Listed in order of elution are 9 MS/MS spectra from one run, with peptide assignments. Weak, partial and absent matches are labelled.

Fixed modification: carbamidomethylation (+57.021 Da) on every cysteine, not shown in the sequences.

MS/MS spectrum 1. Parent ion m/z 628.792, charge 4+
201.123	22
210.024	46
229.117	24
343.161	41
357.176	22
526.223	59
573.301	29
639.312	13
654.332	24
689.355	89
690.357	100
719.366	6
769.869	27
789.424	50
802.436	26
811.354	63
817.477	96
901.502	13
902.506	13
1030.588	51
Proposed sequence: HTSEALGDYCAGPN(deam)HVLPTSGTAR, probability 0.40
Labelled peaks:
689.355 → y7
802.436 → y8
901.502 → y9
654.332 → y13^2+
769.869 → y15^2+
526.223 → b5
639.312 → b6
811.354 → b8
343.161 → int(PTSG)
357.176 → int(ALGD)
902.506 → y9 13C

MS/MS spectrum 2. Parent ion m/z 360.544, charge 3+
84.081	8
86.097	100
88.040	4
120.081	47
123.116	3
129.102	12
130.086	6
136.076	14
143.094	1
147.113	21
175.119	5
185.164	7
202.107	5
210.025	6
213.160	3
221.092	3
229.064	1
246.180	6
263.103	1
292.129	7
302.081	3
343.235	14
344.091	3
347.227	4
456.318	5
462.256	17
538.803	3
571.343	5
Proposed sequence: IVYGALDTVK isolated at M+1, probability 0.99
Elemental formula: C50H83N11O15; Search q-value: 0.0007
Labelled peaks:
147.113 → y1
246.180 → y2
347.227 → y3
462.256 → y4
213.160 → b2
129.102 → y1-H2O
130.086 → y1-NH3
185.164 → a2
221.092 → int(YG)
292.129 → int(YGA)
84.081 → immonium K-NH3
86.097 → immonium L/I
88.040 → immonium D
136.076 → immonium Y

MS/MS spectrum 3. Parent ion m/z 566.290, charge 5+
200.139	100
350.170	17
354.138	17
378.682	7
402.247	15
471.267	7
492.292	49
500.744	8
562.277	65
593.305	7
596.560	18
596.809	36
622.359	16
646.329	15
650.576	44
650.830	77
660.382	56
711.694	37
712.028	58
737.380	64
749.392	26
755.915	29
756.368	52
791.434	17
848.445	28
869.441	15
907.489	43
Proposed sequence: NITDHLAVLRPHCWLMIGHCGGLR isolated at M+1, probability 0.90
Elemental formula: C123H196N40O31S3; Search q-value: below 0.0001
Labelled peaks:
402.247 → y4
562.277 → y5
350.170 → y6^2+
378.682 → y7^2+
869.441 → y8
500.744 → y9^2+
711.694 → y18^3+
749.392 → y19^3+
200.139 → a2
354.138 → int(TDH)
712.028 → y18^3+ 13C

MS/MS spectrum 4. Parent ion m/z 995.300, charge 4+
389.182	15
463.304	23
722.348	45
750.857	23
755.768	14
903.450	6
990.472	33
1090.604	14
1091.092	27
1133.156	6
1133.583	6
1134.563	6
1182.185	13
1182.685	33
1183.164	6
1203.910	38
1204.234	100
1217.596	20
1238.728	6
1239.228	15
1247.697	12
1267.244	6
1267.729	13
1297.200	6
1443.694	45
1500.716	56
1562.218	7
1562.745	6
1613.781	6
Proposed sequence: LVLHPVAEPLISHEKPATLAFVIGPEGGLSEAEVEQAK isolated at M+2, probability 0.60
Labelled peaks:
903.450 → y8
990.472 → y9
1217.596 → y12
1443.694 → y14
722.348 → y14^2+
1500.716 → y15
750.857 → y15^2+
1613.781 → y16
463.304 → b4
1182.185 → b22^2+
1238.728 → b23^2+
1267.244 → b24^2+
1182.685 → b22^2+ 13C
1239.228 → b23^2+ 13C

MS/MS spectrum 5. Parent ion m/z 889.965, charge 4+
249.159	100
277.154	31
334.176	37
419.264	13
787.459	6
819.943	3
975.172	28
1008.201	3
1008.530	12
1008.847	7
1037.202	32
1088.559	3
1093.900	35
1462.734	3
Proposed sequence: YIGISVGGEEDVLKDGATIHDTQSALVLEDLIGK isolated at M+1, probability 0.30; else YIGISVGGEDEVLKDGATIHDTQSALVLEDLIGK isolated at M+1, probability 0.30
The evidence is split between these peptides.
Labelled peaks under the best match:
787.459 → y7
819.943 → y15^2+
975.172 → y28^3+
1008.201 → y29^3+
1037.202 → y30^3+
1093.900 → y32^3+
277.154 → b2
334.176 → b3
249.159 → a2
1008.530 → y29^3+ 13C

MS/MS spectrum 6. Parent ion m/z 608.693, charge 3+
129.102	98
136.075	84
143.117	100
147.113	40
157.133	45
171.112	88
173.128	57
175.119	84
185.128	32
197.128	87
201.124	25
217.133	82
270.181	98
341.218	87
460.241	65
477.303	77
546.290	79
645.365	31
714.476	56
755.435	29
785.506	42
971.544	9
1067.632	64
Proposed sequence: GLVAIGSSAGGPAALEVLLK isolated at M+1, probability 0.90
Elemental formula: C82H143N21O25; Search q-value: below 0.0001
Labelled peaks:
147.113 → y1
714.476 → y6
785.506 → y7
477.303 → y9^2+
1067.632 → y11
171.112 → b2
270.181 → b3
341.218 → b4
129.102 → y1-H2O
143.117 → a2
157.133 → int(AI-CO)
185.128 → int(AI)

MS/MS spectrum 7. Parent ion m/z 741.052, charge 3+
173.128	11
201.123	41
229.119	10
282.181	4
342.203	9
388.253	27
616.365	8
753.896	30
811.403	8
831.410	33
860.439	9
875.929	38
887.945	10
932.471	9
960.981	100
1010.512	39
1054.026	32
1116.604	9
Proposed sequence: LSVGIEDYRDLVEDLDGALK isolated at M+1, probability 0.95
Elemental formula: C97H158N24O35; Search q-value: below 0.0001
Labelled peaks:
388.253 → y4
616.365 → y6
860.439 → y8
753.896 → y13^2+
811.403 → y14^2+
875.929 → y15^2+
932.471 → y16^2+
960.981 → y17^2+
1010.512 → y18^2+
1054.026 → y19^2+
201.123 → b2
282.181 → b3-H2O
173.128 → a2
229.119 → int(DL)
342.203 → int(LVE)

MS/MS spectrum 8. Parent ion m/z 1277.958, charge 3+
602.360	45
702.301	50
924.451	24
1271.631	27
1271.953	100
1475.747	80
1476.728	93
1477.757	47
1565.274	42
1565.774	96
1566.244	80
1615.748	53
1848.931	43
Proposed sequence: MMRPGEPPTKDAAETLFNNLFFSAERYDLSAVGR isolated at M+1, probability 0.30; else MMRPGEPPTKDAAETLFNN(deam)LFFSAERYDLSAVGR, probability 0.10; else MMRPGEPPTKDAAETLFN(deam)NLFFSAERYDLSAVGR, probability 0.10
Labelled peaks under the best match:
602.360 → y6
1565.274 → y28^2+
702.301 → b6
1271.631 → precursor-H2O^3+
1271.953 → precursor-NH3^3+
1565.774 → y28^2+ 13C

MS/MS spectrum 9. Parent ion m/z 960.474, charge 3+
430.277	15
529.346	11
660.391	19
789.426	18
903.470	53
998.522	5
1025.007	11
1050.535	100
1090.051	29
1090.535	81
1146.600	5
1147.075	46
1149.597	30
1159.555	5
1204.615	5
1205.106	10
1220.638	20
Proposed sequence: LDDQDLSAIRDPDGFAVFNEMVALAR isolated at M+1, probability 0.90
Elemental formula: C125H196N34O42S; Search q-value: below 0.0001
Labelled peaks:
430.277 → y4
529.346 → y5
660.391 → y6
789.426 → y7
903.470 → y8
1050.535 → y9
1149.597 → y10
1220.638 → y11
1090.051 → y20^2+
1146.600 → y21^2+

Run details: Source species: Pseudomonas putida KT2440. Experimental condition: strain: PaW85 (KT2440 isogenic); material: whole cells; genotype: truA deletion; medium: M9 glucose + casamino acids; time: mid-log phase. Protease for the digest: trypsin. Data were collected on LTQ Orbitrap XL.